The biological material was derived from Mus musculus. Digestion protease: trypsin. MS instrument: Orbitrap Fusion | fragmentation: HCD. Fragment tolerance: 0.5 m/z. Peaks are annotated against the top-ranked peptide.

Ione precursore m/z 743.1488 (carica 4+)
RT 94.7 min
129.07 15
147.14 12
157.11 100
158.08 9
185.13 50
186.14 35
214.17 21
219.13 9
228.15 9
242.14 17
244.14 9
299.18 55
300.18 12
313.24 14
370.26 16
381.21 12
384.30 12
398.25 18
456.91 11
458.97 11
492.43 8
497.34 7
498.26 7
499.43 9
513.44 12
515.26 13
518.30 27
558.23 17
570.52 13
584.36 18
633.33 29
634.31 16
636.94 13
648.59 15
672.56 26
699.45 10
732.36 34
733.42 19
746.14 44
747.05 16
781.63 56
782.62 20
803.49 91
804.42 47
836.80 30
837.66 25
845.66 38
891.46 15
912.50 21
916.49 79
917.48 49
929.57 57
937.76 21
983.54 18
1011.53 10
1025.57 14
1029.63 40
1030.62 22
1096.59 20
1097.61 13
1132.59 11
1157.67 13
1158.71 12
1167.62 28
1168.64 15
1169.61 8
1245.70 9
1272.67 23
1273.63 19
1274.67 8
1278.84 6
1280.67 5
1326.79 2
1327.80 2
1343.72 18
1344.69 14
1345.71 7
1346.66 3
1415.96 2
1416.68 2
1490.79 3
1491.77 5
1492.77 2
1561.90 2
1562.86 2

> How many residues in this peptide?
Residue count: 27.

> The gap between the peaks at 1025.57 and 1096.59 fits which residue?
A residue mass of 71.04, that of alanine (A), matches the observed gap of 71.02.

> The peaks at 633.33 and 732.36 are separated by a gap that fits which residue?
Gap: 99.03 | Match: valine (V) | Residue mass: 99.07

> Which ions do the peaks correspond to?
129.07 (y1-H2O), 147.14 (y1), 157.11 (a2), 185.13 (b2), 299.18 (b3), 370.26 (a4), 381.21 (y3), 398.25 (b4), 456.91 (b8 2+), 458.97 (y8 2+), 498.26 (a5), 513.44 (b9 2+), 518.30 (y4), 584.36 (b11 2+), 633.33 (y5), 636.94 (y11 2+), 672.56 (y12 2+), 732.36 (y6), 733.42 (y6 isotope), 746.14 (y13 2+), 781.63 (y14 2+), 803.49 (y7), 804.42 (y7 isotope), 845.66 (y15 2+), 891.46 (y24 3+), 912.50 (b8), 916.49 (y8), 917.48 (y8 isotope), 929.57 (y25 3+), 937.76 (y17 2+), 1011.53 (y9-H2O), 1025.57 (b9), 1029.63 (y9 or y19 2+), 1096.59 (b10), 1097.61 (b10 isotope), 1157.67 (y10), 1167.62 (b11), 1168.64 (b11 isotope), 1272.67 (y11), 1273.63 (y11 isotope), 1280.67 (b12), 1326.79 (y12-NH3), 1327.80 (y12-NH3 isotope), 1343.72 (y12), 1344.69 (y12 isotope), 1490.79 (y13), 1561.90 (y14), 1562.86 (y14 isotope)

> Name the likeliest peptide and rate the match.
  AINVQEEKIAALQAFADQLIAVDHYAK | confident, 99%

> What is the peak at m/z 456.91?
The peak at m/z 456.91 comes from b8 2+, that is, the first 8 residues (AINVQEEK), charge 2+.